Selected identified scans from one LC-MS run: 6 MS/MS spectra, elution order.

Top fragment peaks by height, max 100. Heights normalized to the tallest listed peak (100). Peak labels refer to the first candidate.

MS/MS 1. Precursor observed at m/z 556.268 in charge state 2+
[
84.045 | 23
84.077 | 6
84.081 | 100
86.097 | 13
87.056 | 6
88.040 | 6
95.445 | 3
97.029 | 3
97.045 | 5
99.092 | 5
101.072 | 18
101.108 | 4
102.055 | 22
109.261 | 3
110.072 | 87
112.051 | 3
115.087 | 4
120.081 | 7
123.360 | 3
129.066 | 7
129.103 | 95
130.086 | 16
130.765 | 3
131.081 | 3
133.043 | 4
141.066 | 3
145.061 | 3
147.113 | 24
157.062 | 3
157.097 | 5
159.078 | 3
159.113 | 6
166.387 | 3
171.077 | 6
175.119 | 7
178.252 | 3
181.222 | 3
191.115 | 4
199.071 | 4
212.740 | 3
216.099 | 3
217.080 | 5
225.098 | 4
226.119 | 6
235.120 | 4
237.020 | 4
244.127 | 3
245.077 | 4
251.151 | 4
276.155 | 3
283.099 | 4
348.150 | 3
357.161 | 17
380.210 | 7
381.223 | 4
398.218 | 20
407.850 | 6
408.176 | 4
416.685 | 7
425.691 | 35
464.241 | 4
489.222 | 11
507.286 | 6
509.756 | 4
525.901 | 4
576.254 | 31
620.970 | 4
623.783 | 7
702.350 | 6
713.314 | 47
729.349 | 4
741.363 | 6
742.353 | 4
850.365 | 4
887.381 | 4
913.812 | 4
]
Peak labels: 175.119 [y1 +R] | 489.222 [y4 +PC[Carbamidomethyl]G] | 576.254 [y5 +S] | 713.314 [y6 +H] | 357.161 [y6++] | 850.365 [y7 +H] | 425.691 [y7++] | 398.218 [b3 +FLH] | 416.685 [y7-H2O++] | 380.210 [b3-H2O] | 86.097 [imm(L/I)] | 110.072 [imm(H)] | 120.081 [imm(F)] | 133.043 [imm(C(cam))]
Peptide: FLHHSPC[Carbamidomethyl]GR picked at isotope +1 (confidence 0.98)
Bond coverage: 5 of 8; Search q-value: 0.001; Precursor neutral mass: 1110.521 Da (M+1 peak)

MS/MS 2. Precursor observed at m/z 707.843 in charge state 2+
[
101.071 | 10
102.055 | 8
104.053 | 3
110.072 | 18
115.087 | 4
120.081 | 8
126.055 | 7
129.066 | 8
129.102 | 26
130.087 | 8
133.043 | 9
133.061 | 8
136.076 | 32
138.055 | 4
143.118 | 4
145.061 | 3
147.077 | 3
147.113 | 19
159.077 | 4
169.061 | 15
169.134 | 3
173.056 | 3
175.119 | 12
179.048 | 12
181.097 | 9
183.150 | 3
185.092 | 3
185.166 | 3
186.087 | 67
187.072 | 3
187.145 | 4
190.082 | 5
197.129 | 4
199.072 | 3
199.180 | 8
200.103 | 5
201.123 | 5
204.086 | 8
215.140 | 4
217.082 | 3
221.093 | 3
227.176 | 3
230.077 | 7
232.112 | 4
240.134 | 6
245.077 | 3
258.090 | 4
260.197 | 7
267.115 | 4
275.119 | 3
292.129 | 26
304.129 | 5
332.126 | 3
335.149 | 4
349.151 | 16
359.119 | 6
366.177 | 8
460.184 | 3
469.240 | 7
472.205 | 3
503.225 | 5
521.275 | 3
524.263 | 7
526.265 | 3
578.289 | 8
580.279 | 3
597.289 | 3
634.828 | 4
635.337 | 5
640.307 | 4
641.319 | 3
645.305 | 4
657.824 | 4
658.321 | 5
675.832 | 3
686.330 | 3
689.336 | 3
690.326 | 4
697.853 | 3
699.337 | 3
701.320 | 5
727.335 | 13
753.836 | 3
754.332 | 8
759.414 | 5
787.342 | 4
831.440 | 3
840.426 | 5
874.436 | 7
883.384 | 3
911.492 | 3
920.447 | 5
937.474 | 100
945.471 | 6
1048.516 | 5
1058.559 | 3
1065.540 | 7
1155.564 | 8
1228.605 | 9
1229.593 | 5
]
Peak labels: 175.119 [y1 +R] | 526.265 [y4 +TYS] | 640.307 [y5 +N] | 727.335 [y6 +S] | 840.426 [y7 +I] | 937.474 [y8 +P] | 469.240 [y8++] | 1065.540 [y9 +Q] | 1228.605 [y10 +Y] | 186.087 [b2 +GQ] | 349.151 [b3 +Y] | 920.447 [y8-NH3] | 1048.516 [y9-NH3] | 524.263 [y9-H2O++] | 169.061 [b2-NH3] | 332.126 [b3-NH3] | 460.184 [b4-NH3] | 201.123 [internal-IS] | 292.129 [internal-QY] | 101.071 [imm(Q)] | 136.076 [imm(Y)]
Peptide: GQYQPISNTYSR picked at isotope +1 (confidence 0.99)
Bond coverage: 8 of 11; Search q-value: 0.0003; Precursor neutral mass: 1413.671 Da (M+1 peak)

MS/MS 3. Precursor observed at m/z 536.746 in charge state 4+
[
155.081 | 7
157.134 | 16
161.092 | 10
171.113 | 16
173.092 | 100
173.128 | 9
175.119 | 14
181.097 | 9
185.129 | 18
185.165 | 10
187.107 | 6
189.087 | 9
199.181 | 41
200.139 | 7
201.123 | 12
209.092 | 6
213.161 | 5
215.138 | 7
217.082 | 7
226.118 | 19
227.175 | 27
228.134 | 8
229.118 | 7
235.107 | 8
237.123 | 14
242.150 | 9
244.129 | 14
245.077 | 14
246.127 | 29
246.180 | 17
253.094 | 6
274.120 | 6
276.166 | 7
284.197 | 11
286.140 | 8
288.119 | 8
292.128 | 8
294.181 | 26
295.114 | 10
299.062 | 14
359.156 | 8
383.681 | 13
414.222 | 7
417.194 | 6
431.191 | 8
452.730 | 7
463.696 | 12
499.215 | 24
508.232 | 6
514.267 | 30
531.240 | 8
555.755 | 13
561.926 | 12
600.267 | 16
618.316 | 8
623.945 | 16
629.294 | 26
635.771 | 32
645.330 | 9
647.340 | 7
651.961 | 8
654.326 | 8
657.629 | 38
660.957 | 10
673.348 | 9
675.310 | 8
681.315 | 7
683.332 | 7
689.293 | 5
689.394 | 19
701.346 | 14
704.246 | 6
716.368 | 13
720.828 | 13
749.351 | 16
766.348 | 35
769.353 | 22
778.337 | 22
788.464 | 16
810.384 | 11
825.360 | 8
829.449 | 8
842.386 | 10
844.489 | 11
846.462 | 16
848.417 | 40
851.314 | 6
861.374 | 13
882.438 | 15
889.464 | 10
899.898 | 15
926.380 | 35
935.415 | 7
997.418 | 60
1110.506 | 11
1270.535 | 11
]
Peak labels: 294.181 [y2 +FK] | 514.267 [y4 +GY] | 629.294 [y5 +D] | 766.348 [y6 +H] | 383.681 [y6++] | 926.380 [y7 +C[Carbamidomethyl]] | 463.696 [y7++] | 997.418 [y8 +A] | 499.215 [y8++] | 1110.506 [y9 +I] | 555.755 [y9++] | 1270.535 [y10 +C[Carbamidomethyl]] | 635.771 [y10++] | 720.828 [y12++ +GI] | 778.337 [y13++ +D] | 842.386 [y14++ +K] | 561.926 [y14+++] | 899.898 [y15++ +D] | 600.267 [y15+++] | 935.415 [y16++ +A] | 623.945 [y16+++] | 657.629 [y17+++ +T] | 681.315 [y18+++ +A] | 173.092 [b2 +TA] | 155.081 [b2-H2O] | 286.140 [b6-NH3++] | 508.232 [b10-H2O++] | 157.134 [internal-IA-CO] | 171.113 [internal-GI] | 185.129 [internal-IA] | 244.129 [internal-DK] | 246.127 [internal-IC[Carbamidomethyl]-CO] | 253.094 [internal-HD] | 274.120 [internal-IC[Carbamidomethyl]] | 288.119 [internal-TAD] | 359.156 [internal-DKD]
Peptide: TATADKDGIC[Carbamidomethyl]IAC[Carbamidomethyl]HDGYFK picked at isotope +1 (confidence 0.99)
Bond coverage: 15 of 18; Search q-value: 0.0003; Precursor neutral mass: 2142.955 Da (M+1 peak)

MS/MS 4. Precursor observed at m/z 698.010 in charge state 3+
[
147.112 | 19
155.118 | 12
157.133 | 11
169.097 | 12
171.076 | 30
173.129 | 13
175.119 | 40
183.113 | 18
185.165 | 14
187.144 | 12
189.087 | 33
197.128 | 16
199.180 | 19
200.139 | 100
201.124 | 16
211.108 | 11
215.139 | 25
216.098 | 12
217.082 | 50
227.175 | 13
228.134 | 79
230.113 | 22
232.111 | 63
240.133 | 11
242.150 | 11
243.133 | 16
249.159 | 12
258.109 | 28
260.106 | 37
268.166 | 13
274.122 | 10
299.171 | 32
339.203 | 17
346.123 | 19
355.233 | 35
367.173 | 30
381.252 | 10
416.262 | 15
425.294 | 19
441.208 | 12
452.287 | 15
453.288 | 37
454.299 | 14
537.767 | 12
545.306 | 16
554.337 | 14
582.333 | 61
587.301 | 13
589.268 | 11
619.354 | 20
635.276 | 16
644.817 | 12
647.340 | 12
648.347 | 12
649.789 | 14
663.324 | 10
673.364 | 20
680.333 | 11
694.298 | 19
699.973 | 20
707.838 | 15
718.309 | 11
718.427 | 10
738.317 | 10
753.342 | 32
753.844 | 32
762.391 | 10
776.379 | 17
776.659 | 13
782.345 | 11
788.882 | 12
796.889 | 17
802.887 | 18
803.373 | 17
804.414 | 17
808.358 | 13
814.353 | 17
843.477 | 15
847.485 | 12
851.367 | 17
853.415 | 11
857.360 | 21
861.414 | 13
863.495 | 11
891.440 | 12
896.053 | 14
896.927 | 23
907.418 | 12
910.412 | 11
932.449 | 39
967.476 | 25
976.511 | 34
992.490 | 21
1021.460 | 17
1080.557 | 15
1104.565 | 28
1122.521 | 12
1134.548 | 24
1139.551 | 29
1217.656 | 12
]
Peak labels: 175.119 [y1 +R] | 619.354 [y5] | 718.427 [y6 +V] | 976.511 [y8 +EE] | 1104.565 [y9 +Q] | 1217.656 [y10 +L] | 796.889 [y13++ +C[Carbamidomethyl]NT] | 861.414 [y14++ +E] | 896.927 [y15++ +A] | 932.449 [y16++ +A] | 228.134 [b2 +NL] | 299.171 [b3 +A] | 211.108 [b2-NH3] | 200.139 [a2]
Peptide: NLAAEC[Carbamidomethyl]NTLQEEVTTNKR picked at isotope +1 (confidence 0.99)
Bond coverage: 10 of 17; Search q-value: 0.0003; Precursor neutral mass: 2091.008 Da (M+1 peak)

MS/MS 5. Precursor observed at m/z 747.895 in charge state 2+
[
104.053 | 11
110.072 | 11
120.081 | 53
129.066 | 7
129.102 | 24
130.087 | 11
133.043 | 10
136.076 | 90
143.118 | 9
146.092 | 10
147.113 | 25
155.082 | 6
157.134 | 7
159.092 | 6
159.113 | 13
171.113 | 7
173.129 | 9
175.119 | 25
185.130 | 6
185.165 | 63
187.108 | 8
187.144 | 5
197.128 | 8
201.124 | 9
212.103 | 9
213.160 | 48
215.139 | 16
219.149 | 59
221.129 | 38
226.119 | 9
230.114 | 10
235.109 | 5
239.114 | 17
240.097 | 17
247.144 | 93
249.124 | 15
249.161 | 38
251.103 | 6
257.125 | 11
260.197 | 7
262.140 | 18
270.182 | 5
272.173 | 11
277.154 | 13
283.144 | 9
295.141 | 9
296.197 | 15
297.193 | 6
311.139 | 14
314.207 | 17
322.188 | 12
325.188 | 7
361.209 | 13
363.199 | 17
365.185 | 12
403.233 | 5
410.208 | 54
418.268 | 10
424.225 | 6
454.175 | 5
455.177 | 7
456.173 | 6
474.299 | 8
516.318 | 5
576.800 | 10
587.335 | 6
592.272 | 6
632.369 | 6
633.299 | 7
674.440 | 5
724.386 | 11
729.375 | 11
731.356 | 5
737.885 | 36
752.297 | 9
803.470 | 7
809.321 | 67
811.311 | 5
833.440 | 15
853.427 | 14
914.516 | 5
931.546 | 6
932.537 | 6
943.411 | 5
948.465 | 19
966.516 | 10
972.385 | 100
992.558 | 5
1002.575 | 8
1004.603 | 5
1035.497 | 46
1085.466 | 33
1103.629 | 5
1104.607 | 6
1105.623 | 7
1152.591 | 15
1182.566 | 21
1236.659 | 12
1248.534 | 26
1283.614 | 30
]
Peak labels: 175.119 [y1 +R] | 724.386 [y6] | 853.427 [y7 +E] | 966.516 [y8 +L] | 1152.591 [y9 +W] | 576.800 [y9++] | 230.114 [b3 +AAS] | 212.103 [b3-H2O] | 325.188 [b4-H2O] | 110.072 [imm(H)] | 159.092 [imm(W)]
Peptide: AASIWLEHLNNAR (confidence 0.85)
Bond coverage: 6 of 12; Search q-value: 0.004; Precursor neutral mass: 1493.775 Da

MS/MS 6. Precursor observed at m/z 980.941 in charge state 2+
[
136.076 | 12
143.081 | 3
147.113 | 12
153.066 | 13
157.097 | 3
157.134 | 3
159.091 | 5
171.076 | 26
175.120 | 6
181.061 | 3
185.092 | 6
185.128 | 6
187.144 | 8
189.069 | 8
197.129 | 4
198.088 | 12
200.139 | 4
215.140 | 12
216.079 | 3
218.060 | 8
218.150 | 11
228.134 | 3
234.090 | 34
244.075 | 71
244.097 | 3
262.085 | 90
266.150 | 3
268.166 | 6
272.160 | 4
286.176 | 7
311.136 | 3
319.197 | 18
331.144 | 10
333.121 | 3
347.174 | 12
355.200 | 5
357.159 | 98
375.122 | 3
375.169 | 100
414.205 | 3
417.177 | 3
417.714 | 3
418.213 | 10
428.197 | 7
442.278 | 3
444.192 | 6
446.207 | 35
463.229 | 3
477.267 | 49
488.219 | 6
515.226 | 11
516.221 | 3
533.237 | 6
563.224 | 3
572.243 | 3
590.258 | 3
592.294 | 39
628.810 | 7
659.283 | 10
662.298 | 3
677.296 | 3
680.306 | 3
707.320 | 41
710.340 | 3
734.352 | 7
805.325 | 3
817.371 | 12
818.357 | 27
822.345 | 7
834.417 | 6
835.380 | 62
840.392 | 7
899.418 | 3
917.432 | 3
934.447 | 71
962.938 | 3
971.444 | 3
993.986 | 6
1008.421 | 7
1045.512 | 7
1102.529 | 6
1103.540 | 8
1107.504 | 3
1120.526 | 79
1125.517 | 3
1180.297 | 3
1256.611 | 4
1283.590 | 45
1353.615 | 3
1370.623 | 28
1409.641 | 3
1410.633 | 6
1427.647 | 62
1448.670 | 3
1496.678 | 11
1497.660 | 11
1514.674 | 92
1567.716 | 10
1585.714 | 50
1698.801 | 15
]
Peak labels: 147.113 [y1 +K] | 218.150 [y2 +A] | 319.197 [y3 +T] | 477.267 [y5 +GT] | 592.294 [y6 +D] | 707.320 [y7 +D] | 835.380 [y8 +Q] | 934.447 [y9 +V] | 1120.526 [y10 +W] | 1283.590 [y11 +Y] | 1370.623 [y12 +S] | 1427.647 [y13 +G] | 1514.674 [y14 +S] | 1585.714 [y15 +A] | 1698.801 [y16 +L] | 262.085 [b2 +C[Carbamidomethyl]T] | 375.169 [b3 +L] | 446.207 [b4 +A] | 533.237 [b5 +S] | 590.258 [b6 +G] | 677.296 [b7 +S] | 200.139 [y2-H2O] | 817.371 [y8-H2O] | 818.357 [y8-NH3] | 1409.641 [y13-H2O] | 1496.678 [y14-H2O] | 1497.660 [y14-NH3] | 1567.716 [y15-H2O] | 244.075 [b2-H2O] | 357.159 [b3-H2O] | 428.197 [b4-H2O] | 515.226 [b5-H2O] | 659.283 [b7-H2O] | 822.345 [b8-H2O] | 1008.421 [b9-H2O] | 234.090 [a2] | 347.174 [a3] | 418.213 [a4] | 971.444 [p-H2O++] | 157.134 [internal-LA-CO] | 185.128 [internal-LA] | 187.144 [internal-TL-CO] | 197.129 [internal-TL-H2O] | 215.140 [internal-TL] | 228.134 [internal-VQ] | 268.166 [internal-TLA-H2O] | 272.160 [internal-LAS] | 286.176 [internal-TLA] | 136.076 [imm(Y)] | 159.091 [imm(W)] | 1410.633 [y13-H2O iso1]
Peptide: C[Carbamidomethyl]TLASGSYWVQDDGTTAK picked at isotope +1 (confidence 0.99)
Bond coverage: 15 of 17; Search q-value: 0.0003; Precursor neutral mass: 1959.867 Da (M+1 peak)

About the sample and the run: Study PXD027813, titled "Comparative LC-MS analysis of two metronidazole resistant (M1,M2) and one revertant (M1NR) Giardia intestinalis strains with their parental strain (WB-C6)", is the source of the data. organism=Giardia lamblia ATCC 50803. Sample conditions: material: trophozoite cells; medium: TYI-S-33; strain: WB-C6; genotype: parental, metronidazole sensitive. The digest was prepared with trypsin. Setup: Q Exactive Plus, HCD.